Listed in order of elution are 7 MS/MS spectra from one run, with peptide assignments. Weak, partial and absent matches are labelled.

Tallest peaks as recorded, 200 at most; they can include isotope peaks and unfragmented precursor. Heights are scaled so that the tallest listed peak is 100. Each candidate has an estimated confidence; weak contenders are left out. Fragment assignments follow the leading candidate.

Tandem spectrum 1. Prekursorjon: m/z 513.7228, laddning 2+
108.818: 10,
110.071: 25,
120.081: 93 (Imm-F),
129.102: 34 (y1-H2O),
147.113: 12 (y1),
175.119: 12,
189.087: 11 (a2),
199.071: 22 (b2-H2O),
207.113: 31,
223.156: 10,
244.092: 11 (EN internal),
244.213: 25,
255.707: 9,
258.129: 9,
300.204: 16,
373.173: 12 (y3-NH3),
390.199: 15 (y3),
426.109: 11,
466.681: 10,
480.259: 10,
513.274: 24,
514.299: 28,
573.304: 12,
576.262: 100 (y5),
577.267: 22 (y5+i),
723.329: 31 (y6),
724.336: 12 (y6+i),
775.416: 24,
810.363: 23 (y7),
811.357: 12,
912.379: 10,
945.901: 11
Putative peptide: ESSFGENEK
How sure: 0.95
Other possibilities: none
Mods: none
Calculated mass: 1025.4302 Da
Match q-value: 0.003
Protein: I/LWEQ domain protein (EHI_003930, C4M9B6)
Precursor neutral mass: 1025.431 Da

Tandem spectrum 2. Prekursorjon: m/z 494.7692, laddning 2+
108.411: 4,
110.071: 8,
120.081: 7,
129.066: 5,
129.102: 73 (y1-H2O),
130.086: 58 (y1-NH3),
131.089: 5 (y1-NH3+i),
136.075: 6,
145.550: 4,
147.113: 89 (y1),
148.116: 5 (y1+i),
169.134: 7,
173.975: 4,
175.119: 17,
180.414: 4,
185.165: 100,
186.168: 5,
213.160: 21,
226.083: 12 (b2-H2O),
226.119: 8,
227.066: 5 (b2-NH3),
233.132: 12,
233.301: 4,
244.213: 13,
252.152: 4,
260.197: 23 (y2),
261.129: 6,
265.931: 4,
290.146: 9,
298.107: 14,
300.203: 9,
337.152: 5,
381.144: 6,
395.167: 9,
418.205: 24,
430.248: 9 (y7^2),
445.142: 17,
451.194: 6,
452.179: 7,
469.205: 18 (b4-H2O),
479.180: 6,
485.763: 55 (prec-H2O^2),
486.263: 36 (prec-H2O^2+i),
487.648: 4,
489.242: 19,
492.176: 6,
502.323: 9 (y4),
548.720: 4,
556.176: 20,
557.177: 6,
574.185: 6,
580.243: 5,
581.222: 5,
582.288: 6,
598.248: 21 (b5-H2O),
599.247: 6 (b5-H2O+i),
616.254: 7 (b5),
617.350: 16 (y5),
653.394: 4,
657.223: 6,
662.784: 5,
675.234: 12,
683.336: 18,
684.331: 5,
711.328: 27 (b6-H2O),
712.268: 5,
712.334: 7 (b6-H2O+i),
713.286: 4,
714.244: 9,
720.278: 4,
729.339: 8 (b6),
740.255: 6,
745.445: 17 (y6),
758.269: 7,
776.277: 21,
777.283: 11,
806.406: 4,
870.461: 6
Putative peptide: ENKDEIIK
How sure: 0.98
Other possibilities: none
Mods: none
Calculated mass: 987.5237 Da
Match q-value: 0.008
Protein: protein disulfide-isomerase (EHI_071590, C4MB38)
Precursor neutral mass: 987.524 Da

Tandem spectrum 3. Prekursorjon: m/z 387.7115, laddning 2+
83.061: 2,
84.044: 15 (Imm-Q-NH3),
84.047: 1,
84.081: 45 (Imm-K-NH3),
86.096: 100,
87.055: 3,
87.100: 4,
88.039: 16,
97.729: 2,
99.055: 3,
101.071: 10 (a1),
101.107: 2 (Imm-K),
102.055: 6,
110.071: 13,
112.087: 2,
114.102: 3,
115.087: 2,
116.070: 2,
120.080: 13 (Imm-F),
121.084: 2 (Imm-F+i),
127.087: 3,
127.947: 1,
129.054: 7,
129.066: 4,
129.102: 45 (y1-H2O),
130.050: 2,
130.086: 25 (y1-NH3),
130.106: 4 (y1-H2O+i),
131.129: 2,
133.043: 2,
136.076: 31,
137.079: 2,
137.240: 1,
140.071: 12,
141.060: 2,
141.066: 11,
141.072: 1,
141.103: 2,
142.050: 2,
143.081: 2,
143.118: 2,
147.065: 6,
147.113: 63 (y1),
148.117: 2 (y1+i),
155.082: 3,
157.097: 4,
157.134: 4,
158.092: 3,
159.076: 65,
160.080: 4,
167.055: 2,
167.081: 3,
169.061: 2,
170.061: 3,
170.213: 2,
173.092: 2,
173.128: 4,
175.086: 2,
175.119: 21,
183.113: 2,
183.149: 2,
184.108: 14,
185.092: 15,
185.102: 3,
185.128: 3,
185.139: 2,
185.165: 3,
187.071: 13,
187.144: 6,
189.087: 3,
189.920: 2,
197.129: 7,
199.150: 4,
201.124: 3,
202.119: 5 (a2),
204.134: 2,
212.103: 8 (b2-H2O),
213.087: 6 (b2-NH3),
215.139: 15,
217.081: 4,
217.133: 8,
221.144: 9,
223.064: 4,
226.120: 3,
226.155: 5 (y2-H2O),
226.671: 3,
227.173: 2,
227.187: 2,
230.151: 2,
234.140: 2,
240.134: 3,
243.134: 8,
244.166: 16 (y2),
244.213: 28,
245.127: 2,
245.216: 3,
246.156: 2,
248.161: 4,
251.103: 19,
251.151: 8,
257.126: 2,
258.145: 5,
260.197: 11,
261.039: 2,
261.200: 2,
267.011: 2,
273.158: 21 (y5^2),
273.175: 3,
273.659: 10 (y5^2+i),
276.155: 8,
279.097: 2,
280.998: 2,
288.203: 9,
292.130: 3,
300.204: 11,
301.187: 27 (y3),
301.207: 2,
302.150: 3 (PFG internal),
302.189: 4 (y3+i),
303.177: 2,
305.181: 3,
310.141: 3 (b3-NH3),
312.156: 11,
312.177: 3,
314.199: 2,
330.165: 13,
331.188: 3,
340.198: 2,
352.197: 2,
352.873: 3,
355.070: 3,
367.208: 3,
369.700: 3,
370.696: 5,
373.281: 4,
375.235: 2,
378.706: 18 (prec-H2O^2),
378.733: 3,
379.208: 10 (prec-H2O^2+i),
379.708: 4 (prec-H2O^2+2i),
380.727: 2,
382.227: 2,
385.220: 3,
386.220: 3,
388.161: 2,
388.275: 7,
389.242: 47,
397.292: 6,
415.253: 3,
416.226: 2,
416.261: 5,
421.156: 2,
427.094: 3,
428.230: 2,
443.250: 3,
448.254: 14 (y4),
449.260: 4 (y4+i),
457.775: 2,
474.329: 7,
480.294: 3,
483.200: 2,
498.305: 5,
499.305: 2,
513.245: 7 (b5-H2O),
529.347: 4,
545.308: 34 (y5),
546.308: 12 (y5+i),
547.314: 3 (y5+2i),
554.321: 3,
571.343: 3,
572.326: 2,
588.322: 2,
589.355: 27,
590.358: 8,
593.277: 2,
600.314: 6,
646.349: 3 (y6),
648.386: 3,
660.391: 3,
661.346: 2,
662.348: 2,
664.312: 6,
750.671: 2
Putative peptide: QTPFGPK
How sure: 0.98
Other possibilities: none
Mods: none
Calculated mass: 773.4072 Da
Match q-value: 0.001
Protein: SPRY domain protein (EHI_161890, C4M6N2)
Precursor neutral mass: 773.408 Da

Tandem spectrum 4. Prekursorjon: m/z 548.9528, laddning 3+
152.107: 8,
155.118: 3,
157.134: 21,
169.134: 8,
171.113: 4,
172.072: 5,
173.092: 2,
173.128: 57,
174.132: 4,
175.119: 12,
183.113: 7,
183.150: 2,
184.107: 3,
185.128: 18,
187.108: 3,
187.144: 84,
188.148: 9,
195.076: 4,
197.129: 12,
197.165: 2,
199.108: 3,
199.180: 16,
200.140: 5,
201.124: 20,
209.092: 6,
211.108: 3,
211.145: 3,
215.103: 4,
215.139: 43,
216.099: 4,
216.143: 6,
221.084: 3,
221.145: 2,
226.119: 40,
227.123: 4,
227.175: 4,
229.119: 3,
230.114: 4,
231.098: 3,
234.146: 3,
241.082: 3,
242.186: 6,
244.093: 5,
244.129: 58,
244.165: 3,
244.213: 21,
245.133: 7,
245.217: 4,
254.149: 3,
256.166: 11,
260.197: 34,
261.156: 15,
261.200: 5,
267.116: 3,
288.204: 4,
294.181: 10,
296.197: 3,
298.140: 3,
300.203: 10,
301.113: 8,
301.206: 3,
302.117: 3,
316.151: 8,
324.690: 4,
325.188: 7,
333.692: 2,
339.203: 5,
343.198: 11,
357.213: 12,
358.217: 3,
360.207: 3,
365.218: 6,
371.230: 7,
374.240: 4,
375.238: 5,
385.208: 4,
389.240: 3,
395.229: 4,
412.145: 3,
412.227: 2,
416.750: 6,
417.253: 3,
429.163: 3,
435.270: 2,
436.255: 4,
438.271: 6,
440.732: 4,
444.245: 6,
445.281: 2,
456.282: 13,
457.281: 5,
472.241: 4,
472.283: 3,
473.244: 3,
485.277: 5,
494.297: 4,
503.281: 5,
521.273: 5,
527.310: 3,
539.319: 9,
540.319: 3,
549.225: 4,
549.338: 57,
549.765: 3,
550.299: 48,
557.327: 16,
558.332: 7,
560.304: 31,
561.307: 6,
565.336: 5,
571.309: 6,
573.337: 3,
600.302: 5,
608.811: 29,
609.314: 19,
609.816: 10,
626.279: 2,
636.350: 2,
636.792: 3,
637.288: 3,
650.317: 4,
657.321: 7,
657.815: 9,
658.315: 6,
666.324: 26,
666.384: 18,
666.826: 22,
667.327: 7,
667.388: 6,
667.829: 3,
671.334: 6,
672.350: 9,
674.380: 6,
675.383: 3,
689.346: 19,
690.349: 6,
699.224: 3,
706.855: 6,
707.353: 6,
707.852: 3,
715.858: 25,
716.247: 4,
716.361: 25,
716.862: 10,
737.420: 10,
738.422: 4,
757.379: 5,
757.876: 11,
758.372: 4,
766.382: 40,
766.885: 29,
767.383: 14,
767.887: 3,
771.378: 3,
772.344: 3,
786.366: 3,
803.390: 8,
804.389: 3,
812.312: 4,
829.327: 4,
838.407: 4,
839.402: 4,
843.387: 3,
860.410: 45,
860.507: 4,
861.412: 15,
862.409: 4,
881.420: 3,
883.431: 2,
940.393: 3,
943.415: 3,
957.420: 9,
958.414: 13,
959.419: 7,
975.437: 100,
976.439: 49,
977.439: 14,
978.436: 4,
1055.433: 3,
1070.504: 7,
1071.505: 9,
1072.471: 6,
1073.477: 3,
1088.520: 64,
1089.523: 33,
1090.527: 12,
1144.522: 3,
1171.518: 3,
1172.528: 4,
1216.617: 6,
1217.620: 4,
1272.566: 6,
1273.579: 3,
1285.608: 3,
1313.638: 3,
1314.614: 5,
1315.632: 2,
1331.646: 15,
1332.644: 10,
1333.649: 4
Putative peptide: none found
Precursor neutral mass: 1643.837 Da

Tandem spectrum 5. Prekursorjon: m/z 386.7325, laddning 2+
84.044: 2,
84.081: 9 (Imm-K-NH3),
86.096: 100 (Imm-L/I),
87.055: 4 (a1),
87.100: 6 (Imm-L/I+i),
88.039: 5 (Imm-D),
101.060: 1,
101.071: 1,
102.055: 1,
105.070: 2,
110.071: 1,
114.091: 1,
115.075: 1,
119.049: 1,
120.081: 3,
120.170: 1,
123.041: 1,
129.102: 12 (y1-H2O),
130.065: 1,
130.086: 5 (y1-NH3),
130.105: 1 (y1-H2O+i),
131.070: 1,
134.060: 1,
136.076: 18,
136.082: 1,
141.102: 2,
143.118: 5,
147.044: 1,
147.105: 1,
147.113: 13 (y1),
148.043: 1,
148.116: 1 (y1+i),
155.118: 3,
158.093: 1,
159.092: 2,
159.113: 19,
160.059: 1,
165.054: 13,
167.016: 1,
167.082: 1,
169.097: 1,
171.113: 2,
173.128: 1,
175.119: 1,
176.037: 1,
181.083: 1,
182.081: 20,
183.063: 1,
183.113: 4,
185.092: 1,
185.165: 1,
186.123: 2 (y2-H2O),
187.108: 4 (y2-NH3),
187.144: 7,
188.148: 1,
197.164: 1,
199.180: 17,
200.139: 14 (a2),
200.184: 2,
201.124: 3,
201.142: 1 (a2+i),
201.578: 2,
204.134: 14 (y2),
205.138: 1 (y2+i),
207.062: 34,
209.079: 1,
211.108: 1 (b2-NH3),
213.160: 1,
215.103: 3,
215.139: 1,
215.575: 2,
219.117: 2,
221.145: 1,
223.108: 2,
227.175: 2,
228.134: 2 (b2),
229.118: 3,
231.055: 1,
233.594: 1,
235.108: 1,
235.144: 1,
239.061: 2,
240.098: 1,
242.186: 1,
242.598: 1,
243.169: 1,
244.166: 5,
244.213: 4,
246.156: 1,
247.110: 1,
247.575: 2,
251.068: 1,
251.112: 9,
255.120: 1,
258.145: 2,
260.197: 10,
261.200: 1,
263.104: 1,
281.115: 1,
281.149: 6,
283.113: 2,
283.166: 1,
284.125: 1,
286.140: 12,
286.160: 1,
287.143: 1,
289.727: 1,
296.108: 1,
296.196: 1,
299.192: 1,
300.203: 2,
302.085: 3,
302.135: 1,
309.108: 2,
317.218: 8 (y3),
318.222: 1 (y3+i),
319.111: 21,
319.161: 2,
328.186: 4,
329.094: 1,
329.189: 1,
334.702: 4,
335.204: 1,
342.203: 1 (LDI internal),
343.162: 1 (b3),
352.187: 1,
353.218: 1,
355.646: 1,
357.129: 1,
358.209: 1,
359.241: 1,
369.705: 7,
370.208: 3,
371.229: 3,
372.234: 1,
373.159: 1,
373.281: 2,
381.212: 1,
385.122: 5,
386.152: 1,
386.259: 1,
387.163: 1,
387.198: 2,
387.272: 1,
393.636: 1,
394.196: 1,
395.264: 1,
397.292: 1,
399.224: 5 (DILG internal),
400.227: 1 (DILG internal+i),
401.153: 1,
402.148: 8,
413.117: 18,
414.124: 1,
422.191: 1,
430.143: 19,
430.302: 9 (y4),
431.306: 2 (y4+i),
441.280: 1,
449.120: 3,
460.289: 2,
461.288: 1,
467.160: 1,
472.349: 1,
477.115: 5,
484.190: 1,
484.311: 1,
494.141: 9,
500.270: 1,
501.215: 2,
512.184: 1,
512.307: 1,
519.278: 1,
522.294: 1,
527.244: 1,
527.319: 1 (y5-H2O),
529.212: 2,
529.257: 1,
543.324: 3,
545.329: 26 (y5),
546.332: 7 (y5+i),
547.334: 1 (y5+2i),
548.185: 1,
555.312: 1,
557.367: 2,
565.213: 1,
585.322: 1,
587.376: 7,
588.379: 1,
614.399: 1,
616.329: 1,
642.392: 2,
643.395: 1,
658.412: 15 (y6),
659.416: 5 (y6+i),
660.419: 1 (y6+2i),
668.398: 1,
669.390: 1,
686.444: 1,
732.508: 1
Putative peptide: NLDILGK
How sure: 0.95
Other possibilities: none
Mods: none
Calculated mass: 771.4491 Da
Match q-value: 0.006
Protein: Multidrug resistance protein, putative (EHI_100320, C4M0V2)
Precursor neutral mass: 771.450 Da
Another precursor seems to contribute: SVDVLLK, 2+, precursor 387.24. Ions: 260.197 [y2], 302.135 [b3], 373.281 [y3], 472.349 [y4], 587.376 [y5], 686.444 [y6]

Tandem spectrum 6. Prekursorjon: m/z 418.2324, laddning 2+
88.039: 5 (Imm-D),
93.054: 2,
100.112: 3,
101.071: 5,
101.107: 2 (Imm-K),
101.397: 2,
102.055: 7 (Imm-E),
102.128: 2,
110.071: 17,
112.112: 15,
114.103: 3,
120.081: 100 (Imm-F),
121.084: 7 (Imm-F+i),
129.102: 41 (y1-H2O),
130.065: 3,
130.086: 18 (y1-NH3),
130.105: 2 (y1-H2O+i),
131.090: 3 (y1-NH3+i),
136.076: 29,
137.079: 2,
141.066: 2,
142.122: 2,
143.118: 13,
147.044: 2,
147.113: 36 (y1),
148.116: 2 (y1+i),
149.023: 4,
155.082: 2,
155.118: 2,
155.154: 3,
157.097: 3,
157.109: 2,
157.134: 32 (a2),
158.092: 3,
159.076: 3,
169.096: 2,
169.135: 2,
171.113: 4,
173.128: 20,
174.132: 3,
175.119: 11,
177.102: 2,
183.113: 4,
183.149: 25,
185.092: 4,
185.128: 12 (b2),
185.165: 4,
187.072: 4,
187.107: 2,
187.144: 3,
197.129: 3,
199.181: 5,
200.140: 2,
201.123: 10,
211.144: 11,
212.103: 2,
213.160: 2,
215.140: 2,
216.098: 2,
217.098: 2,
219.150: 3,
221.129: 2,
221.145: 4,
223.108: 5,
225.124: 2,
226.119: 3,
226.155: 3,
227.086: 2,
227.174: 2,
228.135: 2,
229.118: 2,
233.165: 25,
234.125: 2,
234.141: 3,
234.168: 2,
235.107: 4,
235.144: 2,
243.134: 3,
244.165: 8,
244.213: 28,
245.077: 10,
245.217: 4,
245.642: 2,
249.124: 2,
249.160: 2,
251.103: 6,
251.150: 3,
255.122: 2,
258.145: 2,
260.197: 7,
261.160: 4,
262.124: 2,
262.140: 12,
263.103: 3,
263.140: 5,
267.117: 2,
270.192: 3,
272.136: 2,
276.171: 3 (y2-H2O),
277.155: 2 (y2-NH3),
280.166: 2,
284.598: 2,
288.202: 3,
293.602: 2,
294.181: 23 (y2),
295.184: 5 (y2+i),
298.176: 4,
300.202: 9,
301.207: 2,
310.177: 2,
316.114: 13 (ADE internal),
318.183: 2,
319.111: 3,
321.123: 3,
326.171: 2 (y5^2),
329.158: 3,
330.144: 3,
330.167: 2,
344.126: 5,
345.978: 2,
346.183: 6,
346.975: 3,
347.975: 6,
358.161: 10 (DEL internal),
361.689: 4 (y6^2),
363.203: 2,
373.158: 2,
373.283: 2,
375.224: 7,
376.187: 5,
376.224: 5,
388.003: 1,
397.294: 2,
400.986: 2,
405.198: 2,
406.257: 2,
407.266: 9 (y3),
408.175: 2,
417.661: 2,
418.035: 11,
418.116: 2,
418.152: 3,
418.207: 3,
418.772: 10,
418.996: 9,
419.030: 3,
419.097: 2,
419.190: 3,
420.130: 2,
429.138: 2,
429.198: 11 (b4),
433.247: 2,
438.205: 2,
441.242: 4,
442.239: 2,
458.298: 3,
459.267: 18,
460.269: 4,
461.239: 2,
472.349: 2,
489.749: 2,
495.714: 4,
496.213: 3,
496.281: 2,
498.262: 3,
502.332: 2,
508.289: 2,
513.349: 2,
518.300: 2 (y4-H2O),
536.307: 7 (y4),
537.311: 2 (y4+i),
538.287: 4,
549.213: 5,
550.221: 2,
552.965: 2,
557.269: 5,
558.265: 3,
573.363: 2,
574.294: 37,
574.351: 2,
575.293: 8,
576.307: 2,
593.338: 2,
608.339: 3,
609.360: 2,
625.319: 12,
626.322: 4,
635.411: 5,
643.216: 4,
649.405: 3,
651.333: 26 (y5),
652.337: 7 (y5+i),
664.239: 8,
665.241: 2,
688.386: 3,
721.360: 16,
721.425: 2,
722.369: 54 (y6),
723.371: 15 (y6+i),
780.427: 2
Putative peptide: LADELFK
How sure: 0.95
Other possibilities: none
Mods: none
Calculated mass: 834.4487 Da
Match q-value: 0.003
Protein: RNA-splicing ligase RtcB homolog 2 (EHI_184560, C4M6T2)
Precursor neutral mass: 834.450 Da
Another precursor seems to contribute: LFDIGNR, 2+, precursor 417.73. Ions: 175.119 [y1], 261.160 [b2], 346.183 [y3], 376.187 [b3], 459.267 [y4], 574.294 [y5], 721.360 [y6]

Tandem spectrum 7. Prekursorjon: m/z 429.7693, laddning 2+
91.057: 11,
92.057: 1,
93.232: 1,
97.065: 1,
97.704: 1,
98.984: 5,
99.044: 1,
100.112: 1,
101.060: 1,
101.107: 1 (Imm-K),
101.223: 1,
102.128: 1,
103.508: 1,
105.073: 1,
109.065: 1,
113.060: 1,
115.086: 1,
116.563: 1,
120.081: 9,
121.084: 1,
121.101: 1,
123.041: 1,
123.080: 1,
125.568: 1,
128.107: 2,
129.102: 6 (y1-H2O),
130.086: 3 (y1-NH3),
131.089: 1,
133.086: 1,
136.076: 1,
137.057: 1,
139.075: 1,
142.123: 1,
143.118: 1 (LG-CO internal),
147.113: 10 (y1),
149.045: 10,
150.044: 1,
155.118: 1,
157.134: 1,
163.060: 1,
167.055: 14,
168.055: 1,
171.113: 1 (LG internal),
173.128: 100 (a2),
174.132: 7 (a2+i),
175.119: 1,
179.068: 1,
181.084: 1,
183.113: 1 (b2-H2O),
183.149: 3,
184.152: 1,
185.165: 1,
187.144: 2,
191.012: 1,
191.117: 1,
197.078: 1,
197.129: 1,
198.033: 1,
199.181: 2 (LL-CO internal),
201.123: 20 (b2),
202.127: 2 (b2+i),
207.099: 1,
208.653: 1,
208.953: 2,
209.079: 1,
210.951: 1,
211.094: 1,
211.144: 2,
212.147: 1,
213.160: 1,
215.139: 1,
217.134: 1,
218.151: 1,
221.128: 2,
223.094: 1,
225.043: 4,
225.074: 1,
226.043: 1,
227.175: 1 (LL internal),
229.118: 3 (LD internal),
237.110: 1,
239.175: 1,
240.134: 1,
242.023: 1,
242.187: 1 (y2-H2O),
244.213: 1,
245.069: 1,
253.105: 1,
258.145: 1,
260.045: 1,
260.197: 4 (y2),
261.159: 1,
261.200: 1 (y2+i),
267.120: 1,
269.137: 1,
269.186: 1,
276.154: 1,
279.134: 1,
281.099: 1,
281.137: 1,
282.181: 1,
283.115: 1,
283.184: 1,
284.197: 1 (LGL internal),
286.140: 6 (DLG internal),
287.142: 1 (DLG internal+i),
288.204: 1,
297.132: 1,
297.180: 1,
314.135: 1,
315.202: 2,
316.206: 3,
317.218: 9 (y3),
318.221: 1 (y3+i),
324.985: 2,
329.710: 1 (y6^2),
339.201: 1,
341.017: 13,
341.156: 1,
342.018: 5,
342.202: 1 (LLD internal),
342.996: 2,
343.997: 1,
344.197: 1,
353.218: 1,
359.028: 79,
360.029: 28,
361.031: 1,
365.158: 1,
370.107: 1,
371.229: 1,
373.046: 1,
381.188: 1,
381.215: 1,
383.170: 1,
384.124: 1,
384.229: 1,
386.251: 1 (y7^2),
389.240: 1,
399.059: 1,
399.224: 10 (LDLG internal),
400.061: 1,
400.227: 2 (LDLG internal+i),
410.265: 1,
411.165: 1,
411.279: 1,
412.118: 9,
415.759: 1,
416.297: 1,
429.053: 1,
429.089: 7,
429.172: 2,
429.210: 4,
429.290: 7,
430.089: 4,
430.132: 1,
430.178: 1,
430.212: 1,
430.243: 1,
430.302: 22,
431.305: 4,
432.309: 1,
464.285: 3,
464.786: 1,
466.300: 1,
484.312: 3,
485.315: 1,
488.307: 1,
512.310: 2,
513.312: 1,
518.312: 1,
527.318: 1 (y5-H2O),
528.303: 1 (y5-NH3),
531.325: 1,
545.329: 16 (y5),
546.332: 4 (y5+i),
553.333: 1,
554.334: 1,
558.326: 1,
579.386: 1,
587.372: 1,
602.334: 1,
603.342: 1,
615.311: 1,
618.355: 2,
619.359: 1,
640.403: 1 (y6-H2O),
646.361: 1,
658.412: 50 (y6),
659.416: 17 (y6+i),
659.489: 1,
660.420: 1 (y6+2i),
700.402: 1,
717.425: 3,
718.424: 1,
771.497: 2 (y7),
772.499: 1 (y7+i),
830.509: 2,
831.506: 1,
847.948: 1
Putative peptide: SLLDLGLK
How sure: 0.90
Other possibilities: none
Mods: none
Calculated mass: 857.5222 Da
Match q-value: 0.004
Protein: Acyl-CoA synthetase, putative (EHI_153060, C4LS98)
Precursor neutral mass: 857.524 Da
Another precursor seems to contribute: LTFPLVSDIKR, 3+, precursor 430.26. Ions: 175.119 [y1], 215.139 [b2], 416.297 [y3], 531.325 [y4], 618.355 [y5], 717.425 [y6], 830.509 [y7]

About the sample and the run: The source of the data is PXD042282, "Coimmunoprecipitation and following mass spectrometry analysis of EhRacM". This sample is of Entamoeba histolytica HM-1:IMSS origin. Sample conditions: strain: HM-1:IMSS; material: trophozoites; genotype: HA-EhRacM overexpression; treatment: DSP crosslinking; medium: BIS medium; extract: anti-HA co-immunoprecipitation eluate. The peptides come from proteins digested with trypsin. The instrument in this experiment was Orbitrap Fusion Lumos.